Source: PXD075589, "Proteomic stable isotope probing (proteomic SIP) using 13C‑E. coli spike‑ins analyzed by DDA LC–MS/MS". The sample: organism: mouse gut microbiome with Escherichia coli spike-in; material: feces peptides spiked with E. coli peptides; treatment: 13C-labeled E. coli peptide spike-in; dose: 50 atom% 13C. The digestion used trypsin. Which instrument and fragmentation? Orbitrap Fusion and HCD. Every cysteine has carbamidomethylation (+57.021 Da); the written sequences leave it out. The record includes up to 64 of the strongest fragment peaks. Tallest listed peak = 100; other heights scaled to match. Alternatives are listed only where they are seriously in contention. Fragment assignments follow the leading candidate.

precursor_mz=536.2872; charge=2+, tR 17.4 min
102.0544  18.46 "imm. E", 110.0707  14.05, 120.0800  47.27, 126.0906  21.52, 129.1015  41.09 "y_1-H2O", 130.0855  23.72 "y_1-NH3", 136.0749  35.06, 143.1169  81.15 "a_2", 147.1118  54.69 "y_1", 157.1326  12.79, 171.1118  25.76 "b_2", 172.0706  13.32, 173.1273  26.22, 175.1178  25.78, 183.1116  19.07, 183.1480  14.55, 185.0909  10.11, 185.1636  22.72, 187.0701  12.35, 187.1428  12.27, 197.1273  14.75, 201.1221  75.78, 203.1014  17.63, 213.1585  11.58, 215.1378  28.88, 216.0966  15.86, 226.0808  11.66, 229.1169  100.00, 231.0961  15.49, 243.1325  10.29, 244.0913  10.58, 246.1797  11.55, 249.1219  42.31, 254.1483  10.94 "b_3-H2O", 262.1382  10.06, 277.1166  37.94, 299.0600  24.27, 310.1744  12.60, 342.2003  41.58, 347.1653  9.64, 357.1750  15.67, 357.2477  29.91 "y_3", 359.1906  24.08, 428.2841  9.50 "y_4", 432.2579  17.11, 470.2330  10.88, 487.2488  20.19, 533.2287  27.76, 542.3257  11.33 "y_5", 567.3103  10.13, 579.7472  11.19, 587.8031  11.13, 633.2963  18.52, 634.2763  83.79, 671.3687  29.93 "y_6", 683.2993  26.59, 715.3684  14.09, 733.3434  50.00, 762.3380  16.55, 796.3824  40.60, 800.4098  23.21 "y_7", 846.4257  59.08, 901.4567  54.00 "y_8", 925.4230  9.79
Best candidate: GITEENAPLK (99%)
Modified residues: none
Molecular formula: C46H78N12O17
Monoisotopic mass: 1070.5608 Da
Intensity explained: 25%
Bond coverage: 7 of 9
Measured neutral mass: 1070.560 Da
Peptide ends: one end was not made by the enzyme